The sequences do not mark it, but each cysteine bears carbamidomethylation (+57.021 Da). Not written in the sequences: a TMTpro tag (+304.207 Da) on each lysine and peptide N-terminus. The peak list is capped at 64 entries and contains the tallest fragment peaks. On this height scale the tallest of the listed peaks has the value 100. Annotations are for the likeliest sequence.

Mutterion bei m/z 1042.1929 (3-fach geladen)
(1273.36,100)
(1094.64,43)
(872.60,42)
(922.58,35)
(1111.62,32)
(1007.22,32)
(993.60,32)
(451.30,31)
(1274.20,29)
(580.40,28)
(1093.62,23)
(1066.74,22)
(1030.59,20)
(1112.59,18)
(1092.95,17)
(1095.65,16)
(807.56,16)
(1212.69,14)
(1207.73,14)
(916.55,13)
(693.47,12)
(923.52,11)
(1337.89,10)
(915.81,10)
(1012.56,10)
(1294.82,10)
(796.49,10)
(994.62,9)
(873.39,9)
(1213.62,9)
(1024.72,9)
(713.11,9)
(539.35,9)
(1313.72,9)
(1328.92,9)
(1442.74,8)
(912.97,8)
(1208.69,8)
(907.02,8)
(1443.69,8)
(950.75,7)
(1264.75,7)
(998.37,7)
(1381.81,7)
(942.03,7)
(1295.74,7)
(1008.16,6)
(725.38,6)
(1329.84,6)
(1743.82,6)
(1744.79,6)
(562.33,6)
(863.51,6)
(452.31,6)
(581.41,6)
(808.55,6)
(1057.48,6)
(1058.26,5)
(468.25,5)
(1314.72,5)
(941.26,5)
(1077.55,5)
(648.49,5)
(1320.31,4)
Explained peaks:
451.30,y1 +K
580.40,y2 +E
693.47,y3 +L
807.56,y4 +N
922.58,y5 +D
993.60,y6 +A
1094.64,y7 +T
1207.73,y8 +L
1294.82,y9 +S
1381.81,y10 +S
468.25,b1 +Y
539.35,b2 +A
725.38,b3 +W
796.49,b4 +A
1012.56,b6 +SE
1111.62,b7 +V
1212.69,b8 +T
1313.72,b9 +T
1442.74,b10 +E
1743.82,b13 +DDA
872.60,b13++
915.81,b14++ +S
1066.74,b17++ +SLT
1273.36,b21++
1337.89,b22++ +E
562.33,y2-H2O
1077.55,y7-NH3
1320.31,y22-H2O++
1093.62,b7-H2O
863.51,b13-H2O++
1007.22,b16-H2O++ or y16++
1328.92,b22-H2O++ or y22++
452.31,y1 iso1
581.41,y2 iso1
808.55,y4 iso1
923.52,y5 iso1
994.62,y6 iso1
1095.65,y7 iso1
1112.59,b7 iso1
1208.69,y8 iso1
1213.62,b8 iso1
1314.72,b9 iso1
1443.69,b10 iso1
1744.79,b13 iso1
Plausible peptides:
#1 YAWASEVTTEDDASSLTADNLEK (0.99)
PTMs: only the fixed ones
Calculated mass: 3123.5381 Da
Share of listed intensity explained: 79%
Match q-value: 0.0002
Neutral mass: 3123.557 Da

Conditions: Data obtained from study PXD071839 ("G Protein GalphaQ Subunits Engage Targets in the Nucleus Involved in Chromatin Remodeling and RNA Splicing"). The sample material stems from Homo sapiens. The sample: strain: HEK293A; material: cells; extract: streptavidin pulldown of biotinylated proteins; multiplexed conditions: Galphaq(Q209L)-TurboID, Galphaq(wild type)-TurboID, TurboID-CaaX control. Protein digestion was performed with trypsin. MS instrument: Orbitrap Fusion | fragmentation: CID. Fragment m/z values are accurate only to about 0.5.